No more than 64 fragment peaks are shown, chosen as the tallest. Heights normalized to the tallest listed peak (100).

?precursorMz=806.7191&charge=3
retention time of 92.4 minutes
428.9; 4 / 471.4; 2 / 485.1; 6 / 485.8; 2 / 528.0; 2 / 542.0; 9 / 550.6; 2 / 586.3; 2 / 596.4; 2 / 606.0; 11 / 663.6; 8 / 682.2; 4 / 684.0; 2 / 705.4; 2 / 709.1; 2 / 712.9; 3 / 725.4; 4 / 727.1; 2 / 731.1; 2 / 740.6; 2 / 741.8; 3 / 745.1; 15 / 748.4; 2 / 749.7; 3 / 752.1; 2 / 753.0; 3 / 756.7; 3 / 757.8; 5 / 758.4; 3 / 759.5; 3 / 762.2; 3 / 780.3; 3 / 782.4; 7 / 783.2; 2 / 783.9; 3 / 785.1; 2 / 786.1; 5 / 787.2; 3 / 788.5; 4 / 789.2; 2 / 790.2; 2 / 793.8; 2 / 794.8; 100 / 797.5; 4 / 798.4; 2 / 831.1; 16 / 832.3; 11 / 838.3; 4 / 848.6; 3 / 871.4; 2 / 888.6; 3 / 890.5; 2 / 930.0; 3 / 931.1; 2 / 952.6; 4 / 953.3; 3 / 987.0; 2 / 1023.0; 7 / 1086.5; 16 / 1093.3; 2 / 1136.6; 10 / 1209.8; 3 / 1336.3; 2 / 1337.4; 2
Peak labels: y7 at 831.1; b8²⁺ at 542.0; b9²⁺ +Q at 606.0; b10²⁺ +D at 663.6; b11²⁺ +Y at 745.1; b12²⁺ +V at 794.8; b14²⁺ +ST at 888.6; y7 iso1 at 832.3
Plausible peptides:
1. (tmt)-RAEAQALLQDYVSTQS(ph)AEE, probability 0.80
2. (tmt)-RAEAQALLQDYVST(ph)QSAEE, probability 0.10
3. (tmt)-RAEAQALLQDYVS(ph)TQSAEE, probability 0.05
The peaks do not settle the modification site.
Measured neutral mass: 2417.135 Da

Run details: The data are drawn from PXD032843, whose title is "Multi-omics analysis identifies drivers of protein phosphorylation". The sample was prepared from Mus musculus. Digested with trypsin. MS/MS fragmentation: CID. MS2 resolution: low (0.5 m/z tolerance).